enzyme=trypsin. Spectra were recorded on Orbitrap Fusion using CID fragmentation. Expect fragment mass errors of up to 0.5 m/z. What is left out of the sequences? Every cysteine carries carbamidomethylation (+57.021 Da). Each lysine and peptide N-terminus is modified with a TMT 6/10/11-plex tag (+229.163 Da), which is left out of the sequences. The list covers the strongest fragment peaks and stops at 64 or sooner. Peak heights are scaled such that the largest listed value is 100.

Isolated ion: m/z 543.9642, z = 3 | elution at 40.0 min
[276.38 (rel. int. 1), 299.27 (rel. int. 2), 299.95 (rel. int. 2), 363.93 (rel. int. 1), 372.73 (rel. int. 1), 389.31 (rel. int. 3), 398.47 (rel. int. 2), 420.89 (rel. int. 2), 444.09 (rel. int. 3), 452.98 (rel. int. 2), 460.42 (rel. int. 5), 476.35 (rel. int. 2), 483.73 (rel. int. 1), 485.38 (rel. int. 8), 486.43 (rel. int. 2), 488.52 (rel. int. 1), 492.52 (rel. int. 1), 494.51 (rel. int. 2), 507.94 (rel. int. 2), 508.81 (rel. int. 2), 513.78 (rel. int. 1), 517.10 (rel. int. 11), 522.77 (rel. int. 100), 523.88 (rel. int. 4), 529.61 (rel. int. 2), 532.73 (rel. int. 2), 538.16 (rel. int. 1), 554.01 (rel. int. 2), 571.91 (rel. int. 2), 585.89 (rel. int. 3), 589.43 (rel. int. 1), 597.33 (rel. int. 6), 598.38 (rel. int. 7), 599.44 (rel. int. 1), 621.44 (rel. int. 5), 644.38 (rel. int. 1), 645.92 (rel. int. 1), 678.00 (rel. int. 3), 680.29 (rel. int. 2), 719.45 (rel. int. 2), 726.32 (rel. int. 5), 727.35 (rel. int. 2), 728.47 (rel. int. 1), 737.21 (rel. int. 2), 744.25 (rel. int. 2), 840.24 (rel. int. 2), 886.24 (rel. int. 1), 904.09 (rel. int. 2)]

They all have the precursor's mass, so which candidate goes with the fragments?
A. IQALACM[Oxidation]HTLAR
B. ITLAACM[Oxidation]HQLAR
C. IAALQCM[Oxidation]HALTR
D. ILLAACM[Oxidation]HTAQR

Choice C, IAALQCM[Oxidation]HALTR. Matching the b and y ions to the spectrum gives 13 for A, 4 for B, 19 for C and 3 for D.

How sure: 99%
What each peak is:
| m/z | ion |
|---|---|
| 389.31 | y(3) |
| 452.98 | y(7)^2 |
| 460.42 | y(4) |
| 485.38 | b(3) |
| 486.43 | b(3) iso1 |
| 517.10 | y(8)^2 or b(7)^2 |
| 585.89 | b(8)^2 |
| 597.33 | y(5) |
| 598.38 | b(4) |
| 599.44 | b(4) iso1 |
| 621.44 | b(9)^2 |
| 678.00 | b(10)^2 |
| 719.45 | b(11)-18^2 |